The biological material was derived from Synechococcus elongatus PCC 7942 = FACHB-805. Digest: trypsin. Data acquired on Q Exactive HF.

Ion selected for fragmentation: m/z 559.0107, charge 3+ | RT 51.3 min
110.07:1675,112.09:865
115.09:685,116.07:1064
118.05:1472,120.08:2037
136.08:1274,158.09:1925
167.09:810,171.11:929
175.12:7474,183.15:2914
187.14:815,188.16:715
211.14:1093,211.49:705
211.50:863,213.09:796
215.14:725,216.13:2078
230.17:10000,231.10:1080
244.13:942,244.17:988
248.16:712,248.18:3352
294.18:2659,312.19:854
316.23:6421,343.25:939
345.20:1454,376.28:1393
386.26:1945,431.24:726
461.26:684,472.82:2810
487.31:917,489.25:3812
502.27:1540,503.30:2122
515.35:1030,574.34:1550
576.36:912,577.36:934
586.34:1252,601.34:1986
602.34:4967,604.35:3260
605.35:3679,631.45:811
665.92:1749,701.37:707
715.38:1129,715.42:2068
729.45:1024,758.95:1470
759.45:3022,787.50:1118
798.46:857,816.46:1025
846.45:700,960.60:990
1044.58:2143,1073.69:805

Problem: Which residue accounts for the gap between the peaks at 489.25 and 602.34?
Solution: Difference 113.09, in line with leucine or isoleucine (L/I) (residue mass 113.08).

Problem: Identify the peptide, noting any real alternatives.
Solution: (+229.16)-DGSILTLDVK(+229.16)R [0.99]

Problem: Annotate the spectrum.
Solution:
ion	m/z
y1	175.12
y3	631.45
y3 2+	316.23
y6	960.60
y7	1073.69
y10 2+	665.92
b1	345.20
b3	489.25
b4	602.34
b5	715.42
b6	816.46
b8	1044.58
y1-NH3	158.09
y2-NH3	515.35
y4-NH3	729.45
b6-H2O	798.46
a3	461.26
a4	574.34
imm(R-NH3)	112.09
intact tag	230.17

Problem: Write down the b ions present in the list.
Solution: b1, b3, b4, b5, b6 and b8.

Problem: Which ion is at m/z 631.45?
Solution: m/z 631.45, ion y3, the last 3 residues (VKR), charge 1+.